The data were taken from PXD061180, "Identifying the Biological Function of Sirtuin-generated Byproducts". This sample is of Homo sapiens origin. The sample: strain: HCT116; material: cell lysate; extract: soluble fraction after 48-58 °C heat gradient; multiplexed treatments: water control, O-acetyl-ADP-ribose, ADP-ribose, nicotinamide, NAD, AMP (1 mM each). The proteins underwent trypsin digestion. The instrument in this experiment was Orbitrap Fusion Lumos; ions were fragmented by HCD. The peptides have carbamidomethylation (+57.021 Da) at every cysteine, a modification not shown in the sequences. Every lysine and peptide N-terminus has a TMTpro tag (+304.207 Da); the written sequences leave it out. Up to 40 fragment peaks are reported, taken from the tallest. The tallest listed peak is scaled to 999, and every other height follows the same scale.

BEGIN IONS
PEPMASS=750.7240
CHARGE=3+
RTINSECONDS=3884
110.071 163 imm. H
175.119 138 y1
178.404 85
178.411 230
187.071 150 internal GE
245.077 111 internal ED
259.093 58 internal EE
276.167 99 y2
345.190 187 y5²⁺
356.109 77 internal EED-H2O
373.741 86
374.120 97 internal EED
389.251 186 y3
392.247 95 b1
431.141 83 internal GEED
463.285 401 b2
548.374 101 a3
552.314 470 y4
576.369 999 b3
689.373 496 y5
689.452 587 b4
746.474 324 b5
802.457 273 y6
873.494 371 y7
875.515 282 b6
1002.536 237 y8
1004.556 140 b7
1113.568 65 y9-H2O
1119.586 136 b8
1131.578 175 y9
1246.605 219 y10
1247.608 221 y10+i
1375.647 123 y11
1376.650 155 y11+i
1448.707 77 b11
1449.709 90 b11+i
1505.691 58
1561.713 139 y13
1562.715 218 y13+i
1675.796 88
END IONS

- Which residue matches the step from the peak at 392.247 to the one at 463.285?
  The gap equals 71.038 and corresponds to alanine (A), which has a residue mass of 71.037.

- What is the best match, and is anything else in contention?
  SALLGEEDEEALHYLTR
ID confidence: very high, 99%
Could also be: -

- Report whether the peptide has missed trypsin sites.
  Missed cleavages: none.